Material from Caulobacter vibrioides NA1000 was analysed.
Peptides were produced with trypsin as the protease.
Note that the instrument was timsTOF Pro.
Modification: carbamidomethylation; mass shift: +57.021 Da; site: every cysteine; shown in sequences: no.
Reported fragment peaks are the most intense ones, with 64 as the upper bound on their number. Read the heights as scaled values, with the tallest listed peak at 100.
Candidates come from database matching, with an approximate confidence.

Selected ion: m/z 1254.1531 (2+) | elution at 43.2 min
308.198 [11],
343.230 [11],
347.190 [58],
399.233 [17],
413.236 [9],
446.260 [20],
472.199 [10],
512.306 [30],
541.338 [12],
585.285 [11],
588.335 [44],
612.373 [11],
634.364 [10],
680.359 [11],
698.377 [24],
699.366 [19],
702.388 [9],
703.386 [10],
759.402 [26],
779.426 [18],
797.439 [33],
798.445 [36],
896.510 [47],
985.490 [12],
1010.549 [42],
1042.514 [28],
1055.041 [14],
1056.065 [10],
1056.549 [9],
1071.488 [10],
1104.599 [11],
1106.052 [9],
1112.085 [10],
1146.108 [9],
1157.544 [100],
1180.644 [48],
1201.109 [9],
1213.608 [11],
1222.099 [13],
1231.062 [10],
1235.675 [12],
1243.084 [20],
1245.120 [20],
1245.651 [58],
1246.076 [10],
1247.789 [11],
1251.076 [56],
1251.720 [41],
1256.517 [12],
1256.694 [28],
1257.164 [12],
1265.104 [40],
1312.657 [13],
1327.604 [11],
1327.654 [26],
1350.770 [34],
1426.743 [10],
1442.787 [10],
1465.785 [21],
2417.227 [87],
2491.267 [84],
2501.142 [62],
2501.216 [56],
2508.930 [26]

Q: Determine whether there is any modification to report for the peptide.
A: Yes, specifically deamidation on N15.

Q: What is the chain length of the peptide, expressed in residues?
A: Residue count: 26.

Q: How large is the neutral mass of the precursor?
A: 2506.292 Da, found by subtracting 1.00728 from the m/z and multiplying the difference by 2.

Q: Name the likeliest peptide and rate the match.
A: VGELIGEVVNGLAVN(+0.98)GPEGNAAVEAK, probability 99%

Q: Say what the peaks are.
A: y_3 347.190 | int(GELI) 413.236 | y_4 446.260 | b_5 512.306 | y_6 588.335 | b_7-H2O 680.359 | b_7 698.377 | y_7 702.388 | y_8 759.402 | b_8-H2O 779.426 | b_8 797.439 | b_9 896.510 | y_10 985.490 | b_10 1010.549 | y_11 1042.514 | y_22 2+ 1055.041 | y_12 1157.544 | b_12 1180.644 | prec-NH3 2+ 1245.651 | y_14 1327.654 | b_14 1350.770 | b_15 1465.785

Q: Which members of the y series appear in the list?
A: y3, y4, y6, y7, y8, y10, y11, y12, y14 and y22.

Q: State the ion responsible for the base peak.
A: The ion at m/z 1157.544 is y_12, corresponding to the last 12 residues (NGPEGNAAVEAK), charge 1+.

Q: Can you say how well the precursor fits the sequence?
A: Computed m/z 1254.1530, giving +0.1 ppm error.